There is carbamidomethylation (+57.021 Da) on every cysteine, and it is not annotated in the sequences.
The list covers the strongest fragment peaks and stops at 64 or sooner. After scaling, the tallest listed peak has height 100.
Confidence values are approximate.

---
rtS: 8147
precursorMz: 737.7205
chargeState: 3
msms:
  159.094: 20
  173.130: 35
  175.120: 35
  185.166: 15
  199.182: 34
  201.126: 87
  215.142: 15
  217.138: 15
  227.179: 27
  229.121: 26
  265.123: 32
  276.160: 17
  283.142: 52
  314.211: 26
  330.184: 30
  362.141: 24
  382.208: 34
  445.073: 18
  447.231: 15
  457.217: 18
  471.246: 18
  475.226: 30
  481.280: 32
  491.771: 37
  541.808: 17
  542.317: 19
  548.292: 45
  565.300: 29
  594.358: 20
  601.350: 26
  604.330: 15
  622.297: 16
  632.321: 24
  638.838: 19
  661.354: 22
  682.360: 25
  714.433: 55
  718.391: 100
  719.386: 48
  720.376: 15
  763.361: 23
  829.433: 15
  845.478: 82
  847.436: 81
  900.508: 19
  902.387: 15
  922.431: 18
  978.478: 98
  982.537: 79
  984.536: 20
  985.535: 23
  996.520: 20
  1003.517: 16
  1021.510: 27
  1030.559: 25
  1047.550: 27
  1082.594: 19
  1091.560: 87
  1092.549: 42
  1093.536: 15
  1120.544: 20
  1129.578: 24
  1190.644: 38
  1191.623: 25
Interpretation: EYSLFPGQVVIMEGINTTGR (90%)
Formula: C98H155N25O31S | Calculated mass: 2210.1042 Da | Intensity explained: 34% | Bonds covered: 7 of 19 | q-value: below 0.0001 | Observed mass: 2210.140 Da | Residues whose order the peaks leave open: E1-Q8, G14-G19
Annotated peaks: 175.120 y1; 265.123 a2; 283.142 int(PGQ); 362.141 b3-H2O; 475.226 b4-H2O; 481.280 int(PGQVV); 622.297 b5-H2O; 718.391 y7; 829.433 y8-H2O; 847.436 y8; 922.431 b8; 978.478 y9; 1021.510 b9; 1091.560 y10; 1190.644 y11

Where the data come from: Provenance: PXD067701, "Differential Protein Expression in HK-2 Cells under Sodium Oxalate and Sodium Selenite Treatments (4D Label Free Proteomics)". Sample from Homo sapiens. Experimental condition: strain: HK-2; material: cells. For digestion, trypsin was used. The fragmentation method was HCD, and the measurements were made on Q Exactive.